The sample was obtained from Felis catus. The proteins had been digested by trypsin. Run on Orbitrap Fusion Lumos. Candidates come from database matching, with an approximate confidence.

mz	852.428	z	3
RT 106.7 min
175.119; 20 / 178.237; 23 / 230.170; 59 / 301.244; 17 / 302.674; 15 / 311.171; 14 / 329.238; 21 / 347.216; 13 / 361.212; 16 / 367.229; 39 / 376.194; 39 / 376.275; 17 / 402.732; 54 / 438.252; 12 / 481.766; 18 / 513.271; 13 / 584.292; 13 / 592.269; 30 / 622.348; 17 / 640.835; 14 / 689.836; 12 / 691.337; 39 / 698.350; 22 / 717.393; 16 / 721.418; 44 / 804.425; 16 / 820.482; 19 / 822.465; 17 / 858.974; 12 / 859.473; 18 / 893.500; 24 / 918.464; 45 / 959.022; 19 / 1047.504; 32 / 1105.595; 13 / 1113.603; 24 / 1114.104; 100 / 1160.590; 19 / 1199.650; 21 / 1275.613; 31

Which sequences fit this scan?
[TMT6plex]-HPSAVTAC[Carbamidomethyl]NLDLENLVTDSNR, 99%

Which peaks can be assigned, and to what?
175.119 (y1), 230.170 (whole tag), 302.674 (b4-18^2), 361.212 (b5^2), 367.229 (b1), 376.194 (y3), 402.732 (b6-18^2), 438.252 (b7-18^2), 584.292 (b9^2), 592.269 (y5), 622.348 (b4), 640.835 (b10^2), 689.836 (b11-17^2), 691.337 (y6), 698.350 (b11^2), 721.418 (b5), 804.425 (y7), 822.465 (b6), 893.500 (b7), 918.464 (y8), 1047.504 (y9), 1160.590 (y10), 1275.613 (y11)

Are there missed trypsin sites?
No missed cleavages.

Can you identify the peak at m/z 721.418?
m/z 721.418 is assigned as b5, that is, the first 5 residues (HPSAV), charge 1+.